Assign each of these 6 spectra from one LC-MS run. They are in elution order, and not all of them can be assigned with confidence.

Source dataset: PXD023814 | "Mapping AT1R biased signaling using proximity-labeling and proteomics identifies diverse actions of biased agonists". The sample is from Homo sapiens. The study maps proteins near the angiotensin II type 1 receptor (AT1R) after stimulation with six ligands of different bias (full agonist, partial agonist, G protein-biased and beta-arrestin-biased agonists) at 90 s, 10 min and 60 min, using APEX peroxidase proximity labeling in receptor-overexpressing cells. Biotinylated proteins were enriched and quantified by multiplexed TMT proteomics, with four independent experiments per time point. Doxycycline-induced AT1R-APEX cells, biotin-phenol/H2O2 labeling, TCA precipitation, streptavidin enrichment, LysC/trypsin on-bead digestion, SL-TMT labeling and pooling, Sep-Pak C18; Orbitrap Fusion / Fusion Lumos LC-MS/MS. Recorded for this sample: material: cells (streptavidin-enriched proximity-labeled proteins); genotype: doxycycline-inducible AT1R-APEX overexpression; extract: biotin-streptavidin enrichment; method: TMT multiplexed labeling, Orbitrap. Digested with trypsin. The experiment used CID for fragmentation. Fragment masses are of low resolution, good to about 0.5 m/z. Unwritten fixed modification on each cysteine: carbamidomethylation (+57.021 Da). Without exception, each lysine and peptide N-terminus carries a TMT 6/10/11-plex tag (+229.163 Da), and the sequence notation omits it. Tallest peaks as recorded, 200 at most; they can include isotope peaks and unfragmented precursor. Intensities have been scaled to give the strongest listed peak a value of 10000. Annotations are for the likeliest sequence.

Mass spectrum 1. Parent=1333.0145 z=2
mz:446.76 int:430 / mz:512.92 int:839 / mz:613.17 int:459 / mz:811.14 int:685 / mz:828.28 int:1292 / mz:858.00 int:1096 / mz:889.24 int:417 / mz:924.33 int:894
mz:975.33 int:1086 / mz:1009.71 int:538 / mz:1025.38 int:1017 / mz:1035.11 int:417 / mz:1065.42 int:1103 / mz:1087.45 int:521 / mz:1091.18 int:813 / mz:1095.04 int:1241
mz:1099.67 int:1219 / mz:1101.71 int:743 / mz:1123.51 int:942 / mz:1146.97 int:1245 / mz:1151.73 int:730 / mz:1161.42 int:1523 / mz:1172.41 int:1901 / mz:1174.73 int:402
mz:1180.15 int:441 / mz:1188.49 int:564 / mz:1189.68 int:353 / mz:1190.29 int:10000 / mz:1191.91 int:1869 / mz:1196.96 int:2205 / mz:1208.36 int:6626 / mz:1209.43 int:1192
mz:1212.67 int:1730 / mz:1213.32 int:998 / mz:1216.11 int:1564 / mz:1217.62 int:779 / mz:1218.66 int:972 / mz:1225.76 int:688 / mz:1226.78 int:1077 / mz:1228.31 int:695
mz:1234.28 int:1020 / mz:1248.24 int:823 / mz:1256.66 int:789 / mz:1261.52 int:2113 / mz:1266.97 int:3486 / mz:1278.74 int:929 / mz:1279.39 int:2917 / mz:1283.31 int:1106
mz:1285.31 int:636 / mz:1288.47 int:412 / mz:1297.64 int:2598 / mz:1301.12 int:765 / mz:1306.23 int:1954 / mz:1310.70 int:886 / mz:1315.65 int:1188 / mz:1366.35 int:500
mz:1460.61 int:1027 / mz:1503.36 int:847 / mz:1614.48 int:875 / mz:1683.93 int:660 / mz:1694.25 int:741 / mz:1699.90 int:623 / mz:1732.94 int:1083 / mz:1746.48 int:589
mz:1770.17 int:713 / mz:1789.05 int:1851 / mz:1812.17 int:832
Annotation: no ion series assigned
Suggested sequence: unassigned
Neutral mass: 2664.014 Da

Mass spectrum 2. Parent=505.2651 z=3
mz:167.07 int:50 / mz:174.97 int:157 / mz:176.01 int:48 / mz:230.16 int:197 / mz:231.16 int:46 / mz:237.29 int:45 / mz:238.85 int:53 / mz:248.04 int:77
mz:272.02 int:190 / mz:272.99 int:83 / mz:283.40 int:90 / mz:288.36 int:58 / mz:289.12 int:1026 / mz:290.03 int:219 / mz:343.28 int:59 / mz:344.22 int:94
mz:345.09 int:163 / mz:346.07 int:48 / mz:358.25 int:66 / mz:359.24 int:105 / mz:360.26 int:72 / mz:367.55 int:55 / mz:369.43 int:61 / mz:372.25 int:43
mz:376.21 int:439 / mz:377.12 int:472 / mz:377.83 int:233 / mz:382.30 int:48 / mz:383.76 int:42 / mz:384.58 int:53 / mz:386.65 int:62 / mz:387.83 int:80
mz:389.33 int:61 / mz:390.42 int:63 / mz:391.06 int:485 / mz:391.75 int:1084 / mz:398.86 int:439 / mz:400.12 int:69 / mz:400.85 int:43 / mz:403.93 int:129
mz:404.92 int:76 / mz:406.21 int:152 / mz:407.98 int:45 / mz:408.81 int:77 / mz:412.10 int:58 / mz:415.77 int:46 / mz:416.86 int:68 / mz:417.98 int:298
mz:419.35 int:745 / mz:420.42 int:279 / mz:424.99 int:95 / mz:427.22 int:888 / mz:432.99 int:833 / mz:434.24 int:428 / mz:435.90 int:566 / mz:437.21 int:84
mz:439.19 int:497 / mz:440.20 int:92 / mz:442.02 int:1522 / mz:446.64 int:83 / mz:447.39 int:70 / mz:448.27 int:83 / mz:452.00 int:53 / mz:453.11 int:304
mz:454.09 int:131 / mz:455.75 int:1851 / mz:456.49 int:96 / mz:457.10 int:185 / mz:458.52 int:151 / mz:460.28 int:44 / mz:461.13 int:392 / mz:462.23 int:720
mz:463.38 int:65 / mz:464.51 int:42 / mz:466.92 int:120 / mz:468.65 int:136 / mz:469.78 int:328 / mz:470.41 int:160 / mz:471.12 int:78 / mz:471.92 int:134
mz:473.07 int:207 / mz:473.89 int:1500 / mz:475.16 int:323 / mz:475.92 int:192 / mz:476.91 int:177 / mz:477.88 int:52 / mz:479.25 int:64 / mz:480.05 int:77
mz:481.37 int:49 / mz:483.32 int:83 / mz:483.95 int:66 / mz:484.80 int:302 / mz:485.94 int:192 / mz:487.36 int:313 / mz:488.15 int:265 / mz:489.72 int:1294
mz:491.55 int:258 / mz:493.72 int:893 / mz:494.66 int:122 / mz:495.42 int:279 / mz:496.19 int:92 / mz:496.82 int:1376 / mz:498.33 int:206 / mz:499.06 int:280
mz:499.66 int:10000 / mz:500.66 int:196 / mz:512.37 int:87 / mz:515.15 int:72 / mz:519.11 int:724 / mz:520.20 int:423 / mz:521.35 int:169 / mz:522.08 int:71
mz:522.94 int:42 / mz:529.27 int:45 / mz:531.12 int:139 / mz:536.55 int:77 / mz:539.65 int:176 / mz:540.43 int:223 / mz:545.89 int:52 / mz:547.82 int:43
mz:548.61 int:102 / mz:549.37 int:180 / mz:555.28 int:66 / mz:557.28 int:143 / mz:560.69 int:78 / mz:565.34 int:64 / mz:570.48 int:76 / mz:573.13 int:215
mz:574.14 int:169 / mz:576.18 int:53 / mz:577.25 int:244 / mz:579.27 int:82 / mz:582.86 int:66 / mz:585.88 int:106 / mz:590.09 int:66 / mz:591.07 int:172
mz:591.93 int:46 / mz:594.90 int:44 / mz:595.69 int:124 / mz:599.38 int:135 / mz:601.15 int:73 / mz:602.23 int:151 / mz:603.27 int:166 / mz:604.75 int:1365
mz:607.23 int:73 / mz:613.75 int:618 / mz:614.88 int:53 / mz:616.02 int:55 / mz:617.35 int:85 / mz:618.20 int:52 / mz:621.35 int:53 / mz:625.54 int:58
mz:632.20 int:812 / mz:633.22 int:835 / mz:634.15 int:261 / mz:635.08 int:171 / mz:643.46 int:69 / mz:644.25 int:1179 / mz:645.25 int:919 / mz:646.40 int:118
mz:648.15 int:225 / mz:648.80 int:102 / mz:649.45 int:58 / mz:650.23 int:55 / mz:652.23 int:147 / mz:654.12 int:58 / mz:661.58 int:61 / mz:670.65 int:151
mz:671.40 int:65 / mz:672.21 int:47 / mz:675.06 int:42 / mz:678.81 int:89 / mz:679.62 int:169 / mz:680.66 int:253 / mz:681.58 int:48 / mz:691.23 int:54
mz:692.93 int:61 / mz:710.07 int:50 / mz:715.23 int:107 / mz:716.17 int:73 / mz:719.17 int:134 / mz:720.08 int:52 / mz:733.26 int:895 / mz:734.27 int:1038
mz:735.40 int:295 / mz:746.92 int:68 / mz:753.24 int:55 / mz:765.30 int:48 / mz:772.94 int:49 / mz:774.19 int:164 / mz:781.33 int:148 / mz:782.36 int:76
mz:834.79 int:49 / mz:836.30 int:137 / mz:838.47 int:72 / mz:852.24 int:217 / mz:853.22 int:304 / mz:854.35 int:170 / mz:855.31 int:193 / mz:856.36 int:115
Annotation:
442.02	b6(2+)
604.75	b9-H2O(2+) or b9-NH3(2+)
644.25	b4
289.12	y2
733.26	y6
427.22	y7-NH3(2+) or y7-H2O(2+)
632.20	y5
519.11	y4
391.06	b5(2+)
573.13	b3
498.33	b7(2+)
Suggested sequence: DEVAHTLTENR
ID confidence: good, 95%
Neutral mass: 1512.773 Da

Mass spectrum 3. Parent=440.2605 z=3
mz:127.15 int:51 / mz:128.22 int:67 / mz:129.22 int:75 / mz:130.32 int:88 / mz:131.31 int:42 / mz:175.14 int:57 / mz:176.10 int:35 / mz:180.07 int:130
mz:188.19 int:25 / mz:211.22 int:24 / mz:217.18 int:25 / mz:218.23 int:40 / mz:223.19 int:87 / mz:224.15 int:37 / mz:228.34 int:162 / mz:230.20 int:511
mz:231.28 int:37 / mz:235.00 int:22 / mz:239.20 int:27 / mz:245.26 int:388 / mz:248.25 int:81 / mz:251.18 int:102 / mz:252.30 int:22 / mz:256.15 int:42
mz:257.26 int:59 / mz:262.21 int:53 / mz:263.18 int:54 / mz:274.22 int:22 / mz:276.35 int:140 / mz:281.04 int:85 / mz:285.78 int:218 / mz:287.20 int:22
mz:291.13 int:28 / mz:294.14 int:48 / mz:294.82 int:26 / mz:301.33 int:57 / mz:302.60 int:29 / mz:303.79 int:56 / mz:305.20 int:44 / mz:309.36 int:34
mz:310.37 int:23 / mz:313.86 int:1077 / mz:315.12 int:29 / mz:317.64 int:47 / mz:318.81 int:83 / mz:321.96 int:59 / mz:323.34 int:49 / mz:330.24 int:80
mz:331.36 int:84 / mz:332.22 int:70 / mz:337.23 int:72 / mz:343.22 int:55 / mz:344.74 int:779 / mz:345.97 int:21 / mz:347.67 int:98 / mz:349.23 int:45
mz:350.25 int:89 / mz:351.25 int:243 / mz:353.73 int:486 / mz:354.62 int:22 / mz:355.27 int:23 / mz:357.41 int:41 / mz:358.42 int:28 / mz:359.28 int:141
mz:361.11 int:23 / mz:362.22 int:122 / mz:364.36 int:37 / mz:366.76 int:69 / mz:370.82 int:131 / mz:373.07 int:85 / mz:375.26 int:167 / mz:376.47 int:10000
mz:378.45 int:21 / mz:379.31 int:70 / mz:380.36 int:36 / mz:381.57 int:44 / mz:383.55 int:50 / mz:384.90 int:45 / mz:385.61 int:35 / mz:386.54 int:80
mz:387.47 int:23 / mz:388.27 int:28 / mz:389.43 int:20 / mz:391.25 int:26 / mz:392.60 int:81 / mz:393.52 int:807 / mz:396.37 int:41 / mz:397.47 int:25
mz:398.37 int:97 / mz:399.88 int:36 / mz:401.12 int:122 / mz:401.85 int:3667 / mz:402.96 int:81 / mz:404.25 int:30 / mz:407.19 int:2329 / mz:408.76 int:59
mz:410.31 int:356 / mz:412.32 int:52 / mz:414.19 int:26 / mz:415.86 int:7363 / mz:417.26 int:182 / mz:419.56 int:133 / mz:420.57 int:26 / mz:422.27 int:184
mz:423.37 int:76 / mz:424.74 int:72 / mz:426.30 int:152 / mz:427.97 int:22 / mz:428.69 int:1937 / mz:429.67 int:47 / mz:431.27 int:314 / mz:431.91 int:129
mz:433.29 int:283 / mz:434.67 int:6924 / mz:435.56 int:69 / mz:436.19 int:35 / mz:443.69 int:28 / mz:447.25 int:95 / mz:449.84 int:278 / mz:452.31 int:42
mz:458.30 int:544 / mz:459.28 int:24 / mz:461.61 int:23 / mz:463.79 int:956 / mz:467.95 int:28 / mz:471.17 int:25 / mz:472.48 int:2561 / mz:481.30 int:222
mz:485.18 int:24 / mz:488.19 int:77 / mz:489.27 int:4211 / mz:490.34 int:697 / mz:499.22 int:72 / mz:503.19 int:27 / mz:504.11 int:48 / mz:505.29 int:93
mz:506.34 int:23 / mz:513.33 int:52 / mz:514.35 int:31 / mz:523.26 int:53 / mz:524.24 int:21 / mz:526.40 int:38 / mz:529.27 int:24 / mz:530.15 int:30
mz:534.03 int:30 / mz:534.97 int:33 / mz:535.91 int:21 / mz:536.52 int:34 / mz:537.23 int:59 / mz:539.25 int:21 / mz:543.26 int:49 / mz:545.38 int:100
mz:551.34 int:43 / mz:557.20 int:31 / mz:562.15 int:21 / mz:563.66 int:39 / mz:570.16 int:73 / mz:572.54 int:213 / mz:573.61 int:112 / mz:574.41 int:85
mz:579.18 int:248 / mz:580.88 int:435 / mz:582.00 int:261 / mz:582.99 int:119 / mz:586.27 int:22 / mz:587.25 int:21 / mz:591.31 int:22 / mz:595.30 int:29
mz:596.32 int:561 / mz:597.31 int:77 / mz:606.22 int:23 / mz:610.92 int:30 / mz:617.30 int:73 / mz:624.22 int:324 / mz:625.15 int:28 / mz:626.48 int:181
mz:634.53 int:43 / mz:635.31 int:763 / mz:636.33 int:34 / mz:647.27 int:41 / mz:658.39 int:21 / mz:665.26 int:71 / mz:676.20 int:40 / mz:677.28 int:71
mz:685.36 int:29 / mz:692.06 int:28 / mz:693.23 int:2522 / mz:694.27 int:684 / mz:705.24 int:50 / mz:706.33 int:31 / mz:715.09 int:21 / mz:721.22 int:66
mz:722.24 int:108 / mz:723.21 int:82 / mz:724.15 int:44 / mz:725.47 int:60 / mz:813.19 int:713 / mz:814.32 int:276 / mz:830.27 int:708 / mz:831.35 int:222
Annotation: no ion series assigned
Suggested sequence: unidentified
Neutral mass: 1317.760 Da

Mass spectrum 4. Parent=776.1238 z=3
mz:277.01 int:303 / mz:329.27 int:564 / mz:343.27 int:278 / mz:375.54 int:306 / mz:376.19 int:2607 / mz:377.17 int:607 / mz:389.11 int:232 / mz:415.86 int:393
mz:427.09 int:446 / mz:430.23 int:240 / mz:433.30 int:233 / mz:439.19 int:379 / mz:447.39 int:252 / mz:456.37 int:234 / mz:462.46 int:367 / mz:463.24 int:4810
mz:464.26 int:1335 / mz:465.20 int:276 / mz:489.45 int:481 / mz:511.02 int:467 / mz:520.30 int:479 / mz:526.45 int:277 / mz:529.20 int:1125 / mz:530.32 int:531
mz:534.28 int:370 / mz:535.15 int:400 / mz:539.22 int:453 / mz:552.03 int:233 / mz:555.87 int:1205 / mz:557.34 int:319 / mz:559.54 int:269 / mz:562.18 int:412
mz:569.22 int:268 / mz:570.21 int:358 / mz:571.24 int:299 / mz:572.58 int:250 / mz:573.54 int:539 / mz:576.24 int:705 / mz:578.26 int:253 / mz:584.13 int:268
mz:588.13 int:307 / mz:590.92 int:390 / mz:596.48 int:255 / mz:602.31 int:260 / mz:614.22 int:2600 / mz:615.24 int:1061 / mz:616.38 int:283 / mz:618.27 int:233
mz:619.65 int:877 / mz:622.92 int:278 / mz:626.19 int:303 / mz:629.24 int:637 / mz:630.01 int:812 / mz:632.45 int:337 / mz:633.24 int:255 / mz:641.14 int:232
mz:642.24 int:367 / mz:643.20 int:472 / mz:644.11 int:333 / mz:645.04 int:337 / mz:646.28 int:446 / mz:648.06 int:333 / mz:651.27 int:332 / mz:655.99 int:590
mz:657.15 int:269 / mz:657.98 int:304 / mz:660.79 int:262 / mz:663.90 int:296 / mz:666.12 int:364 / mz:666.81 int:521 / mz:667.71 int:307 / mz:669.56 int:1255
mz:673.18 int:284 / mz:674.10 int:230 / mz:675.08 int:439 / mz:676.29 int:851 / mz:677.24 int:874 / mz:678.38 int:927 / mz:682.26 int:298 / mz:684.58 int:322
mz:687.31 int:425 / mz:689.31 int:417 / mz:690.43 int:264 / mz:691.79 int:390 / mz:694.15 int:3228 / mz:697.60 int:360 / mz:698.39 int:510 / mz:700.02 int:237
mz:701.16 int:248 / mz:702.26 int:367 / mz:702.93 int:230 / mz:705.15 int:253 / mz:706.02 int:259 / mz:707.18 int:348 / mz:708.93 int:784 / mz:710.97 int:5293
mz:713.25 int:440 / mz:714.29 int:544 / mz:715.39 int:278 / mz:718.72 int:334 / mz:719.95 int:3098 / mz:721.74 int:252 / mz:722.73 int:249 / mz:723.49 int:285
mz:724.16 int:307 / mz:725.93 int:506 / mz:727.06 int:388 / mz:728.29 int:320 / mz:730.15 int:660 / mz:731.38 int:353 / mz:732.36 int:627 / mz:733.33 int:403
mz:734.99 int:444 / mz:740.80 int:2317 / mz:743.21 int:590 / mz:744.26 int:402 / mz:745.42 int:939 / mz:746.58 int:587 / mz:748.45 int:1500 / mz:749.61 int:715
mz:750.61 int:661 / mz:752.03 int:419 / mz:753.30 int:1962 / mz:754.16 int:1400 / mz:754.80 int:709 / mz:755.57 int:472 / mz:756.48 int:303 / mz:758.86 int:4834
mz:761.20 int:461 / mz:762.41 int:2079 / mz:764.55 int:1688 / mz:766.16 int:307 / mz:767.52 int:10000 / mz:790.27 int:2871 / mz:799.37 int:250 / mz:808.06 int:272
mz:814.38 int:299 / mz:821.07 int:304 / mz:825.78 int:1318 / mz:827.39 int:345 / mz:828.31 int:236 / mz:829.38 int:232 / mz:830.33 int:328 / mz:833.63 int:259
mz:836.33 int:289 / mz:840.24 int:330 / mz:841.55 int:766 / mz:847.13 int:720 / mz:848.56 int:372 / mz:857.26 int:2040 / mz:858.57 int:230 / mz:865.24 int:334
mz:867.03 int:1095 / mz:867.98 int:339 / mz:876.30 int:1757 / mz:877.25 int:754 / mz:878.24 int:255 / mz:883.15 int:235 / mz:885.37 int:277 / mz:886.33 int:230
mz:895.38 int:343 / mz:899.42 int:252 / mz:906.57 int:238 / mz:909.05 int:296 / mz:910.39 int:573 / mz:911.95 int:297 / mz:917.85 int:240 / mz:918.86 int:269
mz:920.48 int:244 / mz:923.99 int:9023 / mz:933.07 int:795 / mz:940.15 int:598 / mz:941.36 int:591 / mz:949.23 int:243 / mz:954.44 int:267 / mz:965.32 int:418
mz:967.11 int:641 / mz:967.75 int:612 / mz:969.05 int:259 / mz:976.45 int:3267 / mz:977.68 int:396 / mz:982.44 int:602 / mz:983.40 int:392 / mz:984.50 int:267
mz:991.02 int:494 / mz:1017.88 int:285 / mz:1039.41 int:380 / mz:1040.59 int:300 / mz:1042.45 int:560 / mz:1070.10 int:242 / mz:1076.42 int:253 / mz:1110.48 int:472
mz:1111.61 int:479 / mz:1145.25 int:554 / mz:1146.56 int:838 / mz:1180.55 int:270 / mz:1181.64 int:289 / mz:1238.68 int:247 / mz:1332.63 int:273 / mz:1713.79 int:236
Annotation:
463.24	y2
976.45	b17(2+)
790.27	b13(2+)
376.19	y1
740.80	b12(2+)
876.30	b15(2+)
748.45	y5
464.26	y2+i
825.78	b14(2+)
529.20	b2
867.03	b15-H2O(2+)
678.38	y12-NH3(2+) or y12-H2O(2+)
619.65	b9(2+)
677.24	y4
676.29	b11(2+)
1146.56	y10
749.61	y5+i
576.24	y3
377.17	y1+i
530.32	b2+i
1180.55	b8
954.44	b6
Suggested sequence: WIPEAQILGGGQVATLSK
ID confidence: good, 90%
Neutral mass: 2325.350 Da

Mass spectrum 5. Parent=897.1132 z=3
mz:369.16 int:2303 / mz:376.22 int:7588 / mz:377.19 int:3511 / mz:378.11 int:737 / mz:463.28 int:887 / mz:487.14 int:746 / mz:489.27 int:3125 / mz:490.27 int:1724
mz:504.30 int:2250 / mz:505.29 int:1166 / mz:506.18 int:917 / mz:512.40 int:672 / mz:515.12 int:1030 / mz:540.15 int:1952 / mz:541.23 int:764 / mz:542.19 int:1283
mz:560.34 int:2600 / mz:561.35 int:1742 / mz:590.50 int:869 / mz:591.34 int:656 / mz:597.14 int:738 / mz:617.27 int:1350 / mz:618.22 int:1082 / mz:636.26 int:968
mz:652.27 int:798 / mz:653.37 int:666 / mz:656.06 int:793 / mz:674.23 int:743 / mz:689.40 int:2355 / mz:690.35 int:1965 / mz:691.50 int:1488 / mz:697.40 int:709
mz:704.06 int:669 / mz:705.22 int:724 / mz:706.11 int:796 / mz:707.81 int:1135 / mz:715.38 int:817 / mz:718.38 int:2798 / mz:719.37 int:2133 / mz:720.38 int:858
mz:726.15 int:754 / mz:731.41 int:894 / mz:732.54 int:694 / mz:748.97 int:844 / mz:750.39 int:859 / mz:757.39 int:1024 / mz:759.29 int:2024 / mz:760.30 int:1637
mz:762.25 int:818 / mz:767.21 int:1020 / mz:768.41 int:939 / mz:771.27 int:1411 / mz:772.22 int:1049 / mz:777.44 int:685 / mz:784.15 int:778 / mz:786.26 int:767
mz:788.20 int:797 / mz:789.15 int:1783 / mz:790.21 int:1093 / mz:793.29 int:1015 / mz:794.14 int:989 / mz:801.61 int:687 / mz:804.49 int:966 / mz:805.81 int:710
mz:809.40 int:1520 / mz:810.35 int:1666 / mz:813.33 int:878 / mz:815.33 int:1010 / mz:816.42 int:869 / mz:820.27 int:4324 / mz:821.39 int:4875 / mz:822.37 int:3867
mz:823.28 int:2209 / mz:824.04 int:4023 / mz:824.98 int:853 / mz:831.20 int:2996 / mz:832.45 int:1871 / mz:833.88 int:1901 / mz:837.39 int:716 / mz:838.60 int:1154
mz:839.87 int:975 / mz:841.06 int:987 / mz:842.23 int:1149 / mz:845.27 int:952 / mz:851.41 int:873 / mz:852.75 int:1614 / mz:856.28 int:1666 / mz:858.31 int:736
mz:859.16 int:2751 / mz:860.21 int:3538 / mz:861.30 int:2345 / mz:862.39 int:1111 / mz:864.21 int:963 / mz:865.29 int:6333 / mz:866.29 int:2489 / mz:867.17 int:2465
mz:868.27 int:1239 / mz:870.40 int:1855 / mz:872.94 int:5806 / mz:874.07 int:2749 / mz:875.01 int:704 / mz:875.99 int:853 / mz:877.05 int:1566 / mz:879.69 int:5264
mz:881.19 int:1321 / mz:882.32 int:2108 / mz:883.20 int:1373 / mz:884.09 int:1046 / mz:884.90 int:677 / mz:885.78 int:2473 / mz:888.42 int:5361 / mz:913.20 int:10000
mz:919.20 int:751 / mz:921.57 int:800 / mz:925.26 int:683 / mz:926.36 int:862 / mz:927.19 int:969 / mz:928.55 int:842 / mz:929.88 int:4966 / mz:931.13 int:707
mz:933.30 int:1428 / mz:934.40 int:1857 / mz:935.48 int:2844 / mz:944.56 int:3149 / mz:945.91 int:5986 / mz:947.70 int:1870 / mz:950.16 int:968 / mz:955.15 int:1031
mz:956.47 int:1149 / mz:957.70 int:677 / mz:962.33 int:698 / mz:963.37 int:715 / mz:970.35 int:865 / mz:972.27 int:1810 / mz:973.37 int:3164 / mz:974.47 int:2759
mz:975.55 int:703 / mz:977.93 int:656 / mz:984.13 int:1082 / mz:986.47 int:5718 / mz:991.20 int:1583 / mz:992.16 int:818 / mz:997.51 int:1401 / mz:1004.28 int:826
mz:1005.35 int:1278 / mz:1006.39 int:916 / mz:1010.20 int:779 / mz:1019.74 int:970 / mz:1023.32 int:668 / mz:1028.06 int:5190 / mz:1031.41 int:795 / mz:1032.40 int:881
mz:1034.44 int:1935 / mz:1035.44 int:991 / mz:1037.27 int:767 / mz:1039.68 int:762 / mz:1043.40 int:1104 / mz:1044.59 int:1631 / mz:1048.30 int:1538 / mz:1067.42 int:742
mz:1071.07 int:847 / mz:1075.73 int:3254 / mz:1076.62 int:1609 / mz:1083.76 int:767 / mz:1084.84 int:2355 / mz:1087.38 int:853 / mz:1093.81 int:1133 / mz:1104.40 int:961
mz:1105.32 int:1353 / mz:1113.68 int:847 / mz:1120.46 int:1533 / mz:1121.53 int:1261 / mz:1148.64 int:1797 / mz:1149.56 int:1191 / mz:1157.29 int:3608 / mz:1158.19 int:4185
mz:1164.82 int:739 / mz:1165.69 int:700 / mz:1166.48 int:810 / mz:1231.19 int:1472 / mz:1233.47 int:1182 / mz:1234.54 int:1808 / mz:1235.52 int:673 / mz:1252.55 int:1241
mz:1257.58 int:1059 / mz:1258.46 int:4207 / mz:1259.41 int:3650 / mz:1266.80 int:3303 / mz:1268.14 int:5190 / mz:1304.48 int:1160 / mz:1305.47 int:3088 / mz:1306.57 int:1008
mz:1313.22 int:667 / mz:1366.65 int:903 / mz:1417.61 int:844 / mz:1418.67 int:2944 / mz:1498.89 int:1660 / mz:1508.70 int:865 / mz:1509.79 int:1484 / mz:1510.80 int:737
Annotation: no ion series assigned
Suggested sequence: no confident match
Neutral mass: 2688.318 Da

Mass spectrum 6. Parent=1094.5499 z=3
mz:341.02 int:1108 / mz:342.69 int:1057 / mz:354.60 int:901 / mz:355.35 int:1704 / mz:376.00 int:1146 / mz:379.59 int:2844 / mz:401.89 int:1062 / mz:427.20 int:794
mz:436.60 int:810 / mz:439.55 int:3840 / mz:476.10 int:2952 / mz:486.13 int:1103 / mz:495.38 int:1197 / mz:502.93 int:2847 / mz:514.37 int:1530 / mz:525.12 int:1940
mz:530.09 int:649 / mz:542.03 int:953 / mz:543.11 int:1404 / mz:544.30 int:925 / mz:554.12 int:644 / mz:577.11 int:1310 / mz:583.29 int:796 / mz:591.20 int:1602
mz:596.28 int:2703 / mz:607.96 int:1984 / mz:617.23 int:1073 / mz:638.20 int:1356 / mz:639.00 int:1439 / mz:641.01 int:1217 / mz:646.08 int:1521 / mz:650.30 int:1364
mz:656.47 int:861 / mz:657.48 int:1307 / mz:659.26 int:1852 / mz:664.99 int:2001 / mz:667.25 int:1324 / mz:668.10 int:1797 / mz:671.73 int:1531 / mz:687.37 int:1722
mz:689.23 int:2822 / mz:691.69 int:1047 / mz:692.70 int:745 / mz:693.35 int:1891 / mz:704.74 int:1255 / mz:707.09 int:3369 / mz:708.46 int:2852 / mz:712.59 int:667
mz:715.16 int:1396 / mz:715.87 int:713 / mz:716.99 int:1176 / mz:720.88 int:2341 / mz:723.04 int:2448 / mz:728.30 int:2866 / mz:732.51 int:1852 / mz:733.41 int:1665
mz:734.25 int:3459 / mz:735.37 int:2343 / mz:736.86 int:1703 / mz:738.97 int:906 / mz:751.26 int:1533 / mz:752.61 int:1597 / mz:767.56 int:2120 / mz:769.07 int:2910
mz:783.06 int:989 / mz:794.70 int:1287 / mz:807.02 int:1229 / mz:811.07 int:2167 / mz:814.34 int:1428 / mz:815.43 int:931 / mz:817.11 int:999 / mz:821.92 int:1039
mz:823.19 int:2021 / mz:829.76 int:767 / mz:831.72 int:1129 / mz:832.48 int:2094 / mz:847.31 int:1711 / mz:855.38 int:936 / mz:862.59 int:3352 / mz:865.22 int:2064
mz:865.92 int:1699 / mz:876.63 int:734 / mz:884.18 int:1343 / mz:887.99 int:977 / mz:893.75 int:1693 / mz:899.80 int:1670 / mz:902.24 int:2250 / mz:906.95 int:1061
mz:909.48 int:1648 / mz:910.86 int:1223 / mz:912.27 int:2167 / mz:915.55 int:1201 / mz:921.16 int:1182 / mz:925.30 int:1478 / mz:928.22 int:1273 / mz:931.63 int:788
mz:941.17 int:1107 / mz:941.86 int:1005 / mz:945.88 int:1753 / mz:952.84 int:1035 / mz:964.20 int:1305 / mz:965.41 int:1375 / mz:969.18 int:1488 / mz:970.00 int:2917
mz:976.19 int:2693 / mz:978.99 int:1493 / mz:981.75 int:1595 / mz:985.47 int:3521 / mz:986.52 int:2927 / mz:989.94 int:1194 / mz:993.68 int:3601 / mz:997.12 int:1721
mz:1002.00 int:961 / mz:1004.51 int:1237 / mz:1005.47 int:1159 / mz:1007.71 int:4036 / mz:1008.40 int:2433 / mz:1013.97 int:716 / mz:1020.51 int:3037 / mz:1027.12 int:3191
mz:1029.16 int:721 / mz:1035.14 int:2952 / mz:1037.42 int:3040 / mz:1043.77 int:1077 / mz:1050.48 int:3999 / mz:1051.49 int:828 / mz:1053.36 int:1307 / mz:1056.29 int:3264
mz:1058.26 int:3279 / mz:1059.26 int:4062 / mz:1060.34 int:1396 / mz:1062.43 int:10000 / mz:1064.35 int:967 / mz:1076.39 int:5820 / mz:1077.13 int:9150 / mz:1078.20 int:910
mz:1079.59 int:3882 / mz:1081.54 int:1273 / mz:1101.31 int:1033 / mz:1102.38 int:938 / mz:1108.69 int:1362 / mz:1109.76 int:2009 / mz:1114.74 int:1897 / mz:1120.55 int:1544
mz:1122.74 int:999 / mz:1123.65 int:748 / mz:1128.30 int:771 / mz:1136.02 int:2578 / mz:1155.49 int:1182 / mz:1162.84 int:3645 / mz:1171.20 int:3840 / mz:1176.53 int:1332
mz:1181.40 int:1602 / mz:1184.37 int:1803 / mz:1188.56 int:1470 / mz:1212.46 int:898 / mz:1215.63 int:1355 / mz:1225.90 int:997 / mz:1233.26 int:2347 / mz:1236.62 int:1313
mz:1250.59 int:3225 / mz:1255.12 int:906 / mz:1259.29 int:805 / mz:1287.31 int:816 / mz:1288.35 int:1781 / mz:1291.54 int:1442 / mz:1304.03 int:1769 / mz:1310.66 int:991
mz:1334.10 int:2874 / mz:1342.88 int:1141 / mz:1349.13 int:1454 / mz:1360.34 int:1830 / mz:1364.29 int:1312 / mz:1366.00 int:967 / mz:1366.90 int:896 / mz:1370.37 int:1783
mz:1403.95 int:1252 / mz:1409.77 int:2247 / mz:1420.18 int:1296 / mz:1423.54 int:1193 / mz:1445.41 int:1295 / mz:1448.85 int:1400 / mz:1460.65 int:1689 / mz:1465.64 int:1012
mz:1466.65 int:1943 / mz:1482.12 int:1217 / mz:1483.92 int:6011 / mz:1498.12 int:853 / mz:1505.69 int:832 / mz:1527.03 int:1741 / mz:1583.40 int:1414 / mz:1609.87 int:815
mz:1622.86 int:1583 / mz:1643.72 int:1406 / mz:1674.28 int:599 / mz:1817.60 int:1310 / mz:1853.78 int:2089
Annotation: no ion series assigned
Suggested sequence: none found
Neutral mass: 3280.628 Da